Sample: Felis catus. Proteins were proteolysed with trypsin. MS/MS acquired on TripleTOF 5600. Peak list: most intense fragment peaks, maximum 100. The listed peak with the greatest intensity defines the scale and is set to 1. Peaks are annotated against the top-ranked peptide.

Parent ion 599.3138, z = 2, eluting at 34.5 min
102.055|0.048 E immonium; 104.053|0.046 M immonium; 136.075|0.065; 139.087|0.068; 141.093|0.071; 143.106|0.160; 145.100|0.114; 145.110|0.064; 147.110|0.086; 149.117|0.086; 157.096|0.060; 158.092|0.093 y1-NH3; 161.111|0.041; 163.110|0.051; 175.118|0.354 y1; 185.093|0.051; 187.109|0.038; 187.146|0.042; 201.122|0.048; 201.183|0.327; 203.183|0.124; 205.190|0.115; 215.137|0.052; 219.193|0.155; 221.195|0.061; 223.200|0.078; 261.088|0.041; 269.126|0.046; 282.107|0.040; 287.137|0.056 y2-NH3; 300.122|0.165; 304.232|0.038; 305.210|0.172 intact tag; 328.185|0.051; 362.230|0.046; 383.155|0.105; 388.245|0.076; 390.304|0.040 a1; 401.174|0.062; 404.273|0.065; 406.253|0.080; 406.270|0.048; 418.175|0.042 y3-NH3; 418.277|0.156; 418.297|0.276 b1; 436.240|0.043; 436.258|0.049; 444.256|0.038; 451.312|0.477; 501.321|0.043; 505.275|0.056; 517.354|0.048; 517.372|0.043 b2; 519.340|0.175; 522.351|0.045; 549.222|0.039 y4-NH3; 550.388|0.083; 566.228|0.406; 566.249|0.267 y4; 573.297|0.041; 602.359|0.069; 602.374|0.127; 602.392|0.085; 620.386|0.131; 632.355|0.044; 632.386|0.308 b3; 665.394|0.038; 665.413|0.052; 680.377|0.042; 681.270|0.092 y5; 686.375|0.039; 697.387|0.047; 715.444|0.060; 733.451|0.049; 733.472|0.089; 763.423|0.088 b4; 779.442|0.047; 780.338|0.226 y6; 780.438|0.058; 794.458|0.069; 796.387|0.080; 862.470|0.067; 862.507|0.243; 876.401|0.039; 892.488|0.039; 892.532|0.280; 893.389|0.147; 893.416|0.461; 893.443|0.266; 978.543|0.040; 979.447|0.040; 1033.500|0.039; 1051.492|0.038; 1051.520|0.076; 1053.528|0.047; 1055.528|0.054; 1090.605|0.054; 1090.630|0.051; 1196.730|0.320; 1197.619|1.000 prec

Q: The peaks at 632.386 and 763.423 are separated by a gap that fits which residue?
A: The observed gap, 131.037, agrees with the residue mass of methionine (M), 131.040.

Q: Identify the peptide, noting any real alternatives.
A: (+304.21)-LVDMMER
Probability: 0.98
Also possible: none